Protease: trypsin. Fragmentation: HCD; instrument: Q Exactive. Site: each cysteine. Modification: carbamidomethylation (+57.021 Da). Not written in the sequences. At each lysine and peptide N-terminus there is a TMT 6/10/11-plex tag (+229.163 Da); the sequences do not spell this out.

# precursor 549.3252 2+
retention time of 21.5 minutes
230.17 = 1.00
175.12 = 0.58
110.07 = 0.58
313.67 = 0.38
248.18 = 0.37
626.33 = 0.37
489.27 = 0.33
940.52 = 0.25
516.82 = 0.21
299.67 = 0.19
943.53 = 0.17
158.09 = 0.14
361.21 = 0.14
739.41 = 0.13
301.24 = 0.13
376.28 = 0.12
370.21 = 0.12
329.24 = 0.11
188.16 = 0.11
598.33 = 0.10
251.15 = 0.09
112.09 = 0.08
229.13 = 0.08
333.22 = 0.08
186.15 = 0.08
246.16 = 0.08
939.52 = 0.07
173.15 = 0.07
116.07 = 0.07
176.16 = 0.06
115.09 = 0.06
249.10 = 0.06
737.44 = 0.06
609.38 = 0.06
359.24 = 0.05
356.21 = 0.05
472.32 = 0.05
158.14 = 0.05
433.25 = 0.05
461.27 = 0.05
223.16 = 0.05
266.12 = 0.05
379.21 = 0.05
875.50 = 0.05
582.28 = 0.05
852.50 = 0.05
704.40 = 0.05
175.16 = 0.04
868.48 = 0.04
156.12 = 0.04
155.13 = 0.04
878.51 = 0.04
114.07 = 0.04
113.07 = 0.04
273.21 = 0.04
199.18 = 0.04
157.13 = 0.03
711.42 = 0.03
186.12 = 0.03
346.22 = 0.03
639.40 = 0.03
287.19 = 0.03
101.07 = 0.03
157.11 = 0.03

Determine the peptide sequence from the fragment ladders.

The precursor is at m/z 549.3252, its charge is 2+, and its neutral mass is 1096.636 Da.

From a start of water plus a proton (19.018), the y ions read from the C-terminal end:
y1 175.12: +156.10 = R
y2 246.16: +71.04 = A
y3 359.24: +113.08 = L/I
y4 472.32: +113.08 = L/I
y5 609.38: +137.06 = H
y6 737.44: +128.06 = Q
From the last y ion to the whole peptide (MH+): 360.20 = M with the terminal +229.16

From a start of one proton (1.007), the b ions read from the N-terminal end:
b1 361.21: +360.20 = M with the terminal +229.16
b2 489.27: +128.06 = Q
b3 626.33: +137.06 = H
b4 739.41: +113.08 = L/I
b5 852.50: +113.09 = L/I
Difference between MH+ less water and the last b ion: 227.13 = tentatively A + R, or L/I + N, or Q + V, order unknown

The sequence assigned to this spectrum is MQHLIAR, and its computed mass is 1096.638 Da. The ladders do not distinguish L from I.

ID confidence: firm
Fragment assignments: 101.07 imm(Q); 110.07 imm(H); 112.09 imm(R-NH3); 157.11 y1-H2O; 158.09 y1-NH3; 175.12 y1; 229.13 y2-NH3; 230.17 cleaved tag; 246.16 y2; 333.22 a1; 359.24 y3; 361.21 b1; 370.21 b4^2+; 379.21 int. QHL; 461.27 a2; 472.32 y4; 489.27 b2; 598.33 a3; 609.38 y5; 626.33 b3; 711.42 a4; 737.44 y6; 739.41 b4; 852.50 b5